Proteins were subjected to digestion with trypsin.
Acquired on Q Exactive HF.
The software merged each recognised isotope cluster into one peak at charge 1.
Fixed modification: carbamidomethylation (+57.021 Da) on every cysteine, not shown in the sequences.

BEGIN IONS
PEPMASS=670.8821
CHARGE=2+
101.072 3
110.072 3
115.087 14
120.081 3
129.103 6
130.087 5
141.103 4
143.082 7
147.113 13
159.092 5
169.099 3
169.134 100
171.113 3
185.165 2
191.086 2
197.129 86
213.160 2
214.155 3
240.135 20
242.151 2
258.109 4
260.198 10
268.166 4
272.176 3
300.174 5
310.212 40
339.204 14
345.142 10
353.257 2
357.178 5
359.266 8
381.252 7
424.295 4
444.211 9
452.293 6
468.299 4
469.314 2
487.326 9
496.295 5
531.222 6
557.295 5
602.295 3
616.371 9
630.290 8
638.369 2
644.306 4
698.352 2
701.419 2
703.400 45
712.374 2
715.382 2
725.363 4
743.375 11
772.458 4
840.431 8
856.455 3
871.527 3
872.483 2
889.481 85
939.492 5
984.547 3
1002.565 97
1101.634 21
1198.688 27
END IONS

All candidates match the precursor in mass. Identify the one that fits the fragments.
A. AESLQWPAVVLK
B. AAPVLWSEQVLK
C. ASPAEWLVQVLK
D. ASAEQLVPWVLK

Answer: B
How many b and y ions does each candidate match? 3 for A, 15 for B, 4 for C and 3 for D.

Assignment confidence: 99%
What each peak is:
imm Q	101.072
a2	115.087
y1-H2O	129.103
y1-NH3	130.087
int. AP-CO	141.103
b2	143.082
y1	147.113
imm W	159.092
int. AP	169.099
int. PV-CO	169.134
int. VL-CO	185.165
int. PV	197.129
int. VL	213.160
b3	240.135
int. EQ	258.109
y2	260.198
int. APV	268.166
int. LW-CO	272.176
int. LW	300.174
int. PVL	310.212
b4	339.204
int. SEQ	345.142
int. EQV	357.178
y3	359.266
int. APVL	381.252
a5	424.295
int. SEQV	444.211
b5	452.293
y4-H2O	469.314
y4	487.326
int. PVLW	496.295
int. WSEQ	531.222
y5	616.371
b6	638.369
y6	703.400
int. PVLWSE	712.374
y7	889.481
y8-H2O	984.547
y8	1002.565
y9	1101.634
y10	1198.688